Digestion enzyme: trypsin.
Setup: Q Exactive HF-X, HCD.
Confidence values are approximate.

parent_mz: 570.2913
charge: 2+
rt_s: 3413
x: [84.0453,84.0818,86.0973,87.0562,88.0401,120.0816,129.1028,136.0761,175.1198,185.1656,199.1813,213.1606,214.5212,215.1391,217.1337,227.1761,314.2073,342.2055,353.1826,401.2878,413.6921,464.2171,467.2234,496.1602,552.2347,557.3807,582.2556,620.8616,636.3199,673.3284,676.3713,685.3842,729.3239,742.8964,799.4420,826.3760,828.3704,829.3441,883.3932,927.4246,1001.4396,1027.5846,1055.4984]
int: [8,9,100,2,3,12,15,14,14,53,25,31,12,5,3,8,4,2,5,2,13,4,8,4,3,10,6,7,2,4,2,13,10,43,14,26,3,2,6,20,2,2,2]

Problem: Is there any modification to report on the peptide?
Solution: Modifications to report: none.

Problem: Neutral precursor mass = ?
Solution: 1138.568 Da, obtained as 2 × (m/z − 1.00728).

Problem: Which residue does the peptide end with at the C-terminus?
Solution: R, arginine.

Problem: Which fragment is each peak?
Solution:
ion	m/z
y1+ +R	175.1198
y3+ +YE	467.2234
y4+ +D	582.2556
y5+ +F	729.3239
y6+ +P	826.3760
y6++	413.6921
y7+ +T	927.4246
y7++	464.2171
b2+ +VI	213.1606
b3+ +T	314.2073
a2+	185.1656
internal IT	215.1391
immonium E-H2O	84.0453
immonium L/I	86.0973
immonium D	88.0401
immonium F	120.0816
immonium Y	136.0761

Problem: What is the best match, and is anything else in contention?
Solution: {"VITPFDYER": "very strong"}